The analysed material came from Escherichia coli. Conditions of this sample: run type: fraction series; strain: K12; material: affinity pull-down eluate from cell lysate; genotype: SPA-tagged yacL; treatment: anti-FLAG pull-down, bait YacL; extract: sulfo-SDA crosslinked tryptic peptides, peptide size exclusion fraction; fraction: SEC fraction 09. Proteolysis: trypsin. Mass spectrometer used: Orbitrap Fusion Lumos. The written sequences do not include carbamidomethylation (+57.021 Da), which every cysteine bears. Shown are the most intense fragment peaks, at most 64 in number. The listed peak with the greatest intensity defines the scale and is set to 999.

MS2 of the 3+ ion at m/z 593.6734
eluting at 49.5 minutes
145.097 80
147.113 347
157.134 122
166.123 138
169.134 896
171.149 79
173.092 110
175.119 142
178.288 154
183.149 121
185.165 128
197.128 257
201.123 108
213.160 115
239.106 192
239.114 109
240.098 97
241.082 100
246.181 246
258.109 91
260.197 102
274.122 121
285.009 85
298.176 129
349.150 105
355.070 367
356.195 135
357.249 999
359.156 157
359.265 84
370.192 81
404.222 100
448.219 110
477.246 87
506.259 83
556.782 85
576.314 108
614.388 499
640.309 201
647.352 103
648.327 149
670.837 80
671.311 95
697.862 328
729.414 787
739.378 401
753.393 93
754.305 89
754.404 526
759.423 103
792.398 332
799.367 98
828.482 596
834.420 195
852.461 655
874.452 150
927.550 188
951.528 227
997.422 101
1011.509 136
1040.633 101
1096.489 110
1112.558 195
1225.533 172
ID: YKGQYVLVVDGSIPLK
Confidence: 99%
Mods: none
Precursor error: +0.3 ppm
Species: Escherichia coli
Annotation: 147.113 -> y1, 260.197 -> y2, 298.176 -> internal SIP, 349.150 -> internal GQY, 357.249 -> y3, 359.156 -> internal VDGS, 370.192 -> b6^2, 448.219 -> internal GQYV, 477.246 -> b4, 614.388 -> y6, 640.309 -> b5, 729.414 -> y7, 739.378 -> b6, 828.482 -> y8, 852.461 -> b7, 927.550 -> y9, 951.528 -> b8, 1040.633 -> y10